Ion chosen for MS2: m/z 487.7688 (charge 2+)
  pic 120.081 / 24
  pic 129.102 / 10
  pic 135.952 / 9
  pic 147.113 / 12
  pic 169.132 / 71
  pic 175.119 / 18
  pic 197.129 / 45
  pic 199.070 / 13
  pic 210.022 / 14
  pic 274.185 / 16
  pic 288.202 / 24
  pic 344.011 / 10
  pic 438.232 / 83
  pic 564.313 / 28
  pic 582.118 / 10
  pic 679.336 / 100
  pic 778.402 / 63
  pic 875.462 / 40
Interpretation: VPVDFEIR - 0.99
Modified residues: none; Calculated mass: 973.5233 Da; Source protein: MIF-like protein mif-2 (mif-2, Q18785); Residues: 15-22; Measured neutral mass: 973.523 Da; Residues the ladder does not order: F5-E6
Explained peaks:
ion	m/z
Imm-F	120.081
a2	169.132
y1	175.119
b2	197.129
y2	288.202
y7^2	438.232
y4	564.313
y5	679.336
y6	778.402
y7	875.462

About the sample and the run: The sample material stems from Caenorhabditis elegans. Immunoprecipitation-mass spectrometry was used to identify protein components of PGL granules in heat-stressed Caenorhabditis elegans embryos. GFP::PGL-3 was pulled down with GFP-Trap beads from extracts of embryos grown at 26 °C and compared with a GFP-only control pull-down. Recorded for this sample: material: embryos; treatment: heat stress (26 °C); extract: GFP-Trap immunoprecipitation. Digestion was done with trypsin. Setup: Orbitrap Exploris 480, HCD.